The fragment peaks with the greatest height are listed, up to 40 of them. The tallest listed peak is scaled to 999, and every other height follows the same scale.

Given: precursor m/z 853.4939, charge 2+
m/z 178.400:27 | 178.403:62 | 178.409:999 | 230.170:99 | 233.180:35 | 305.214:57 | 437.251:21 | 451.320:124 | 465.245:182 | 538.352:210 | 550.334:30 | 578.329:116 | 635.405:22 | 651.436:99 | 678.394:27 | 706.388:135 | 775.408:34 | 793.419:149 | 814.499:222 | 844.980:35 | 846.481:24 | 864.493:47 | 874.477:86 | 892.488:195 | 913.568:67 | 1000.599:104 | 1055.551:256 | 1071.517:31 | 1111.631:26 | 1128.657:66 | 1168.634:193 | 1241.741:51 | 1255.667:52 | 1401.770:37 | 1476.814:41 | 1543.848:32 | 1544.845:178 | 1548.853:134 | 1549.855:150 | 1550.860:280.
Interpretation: [TMTpro]-C[Carbamidomethyl]IQSVYISK[TMTpro] 99%
PTMs: a TMTpro tag on the N-terminus, carbamidomethylation on C1 and a TMTpro tag on K9
Elemental formula: C64[13C]14H130N14[15N]4O21S
Error: +0.2 ppm
Bond coverage: 8 of 8
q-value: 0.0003
Protein: X-ray repair cross-complementing protein 6 (XRCC6, P12956)
Location: 66-74
Organism: Homo sapiens
Observed mass: 1704.973 Da
Cleavage: one end was not made by the enzyme
Assignments: b6 (1055.551), y4 (814.499), y2 (538.352), b5 (892.488), b7 (1168.634), b1 (465.245), b4 (793.419), b3 (706.388), y1 (451.320), b2 (578.329), y6 (1000.599), y3 (651.436), b5-H2O (874.477), y5 (913.568), y7 (1128.657), tag ion (305.214), b8 (1255.667), y8 (1241.741), a5 (864.493), precursor-NH3++ (844.980), b4-H2O (775.408), a2 (550.334), a3 (678.394), y7-NH3 (1111.631), a1 (437.251)

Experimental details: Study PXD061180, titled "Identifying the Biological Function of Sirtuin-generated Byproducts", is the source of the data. The sample originates from Homo sapiens. The proteins had been digested by trypsin. The spectra come from Orbitrap Fusion Lumos, and fragmentation was by HCD.